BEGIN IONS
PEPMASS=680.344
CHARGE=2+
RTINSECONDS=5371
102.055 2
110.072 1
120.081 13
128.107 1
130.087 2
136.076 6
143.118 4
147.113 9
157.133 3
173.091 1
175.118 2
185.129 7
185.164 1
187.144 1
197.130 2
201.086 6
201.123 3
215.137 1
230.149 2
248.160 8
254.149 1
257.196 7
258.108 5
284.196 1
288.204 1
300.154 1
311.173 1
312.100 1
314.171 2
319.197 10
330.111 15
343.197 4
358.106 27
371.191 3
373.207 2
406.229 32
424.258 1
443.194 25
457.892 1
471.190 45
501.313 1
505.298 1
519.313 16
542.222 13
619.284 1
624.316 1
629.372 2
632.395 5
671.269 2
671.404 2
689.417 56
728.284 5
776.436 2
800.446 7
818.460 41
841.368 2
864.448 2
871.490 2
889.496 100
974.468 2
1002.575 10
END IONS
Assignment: C(pyrocam)DVIAEGIISATK (confidence 70%)
Observed mass: 1358.673 Da
Assignments: y9 = 889.496 | y7 = 689.417 | b4 = 471.190 | y8 = 818.460 | y4 = 406.229 | b3 = 358.106 | a4 = 443.194 | y5 = 519.313 | a3 = 330.111 | b5 = 542.222 | y10 = 1002.575 | y3 = 319.197 | y1 = 147.113 | y2 = 248.160 | y8-H2O = 800.446 | int(IA) = 185.129 | int(AE) = 201.086 | int(AEG) = 258.108 | b7 = 728.284 | y6 = 632.395 | int(IS) = 201.123 | int(IAEG) = 371.191 | int(IA-CO) = 157.133 | y1-NH3 = 130.087 | int(ISAT) = 373.207 | imm E = 102.055 | int(IAE) = 314.171 | y9-H2O = 871.490 | y7-H2O = 671.404 | y2-H2O = 230.149 | b8 = 841.368 | b6 = 671.269 | int(AT) = 173.091 | int(VIA) = 284.196 | int(EGI) = 300.154

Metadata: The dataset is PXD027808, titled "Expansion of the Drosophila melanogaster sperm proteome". This sample is of Drosophila melanogaster origin. The digest was prepared with trypsin. The measurements were made on Q Exactive.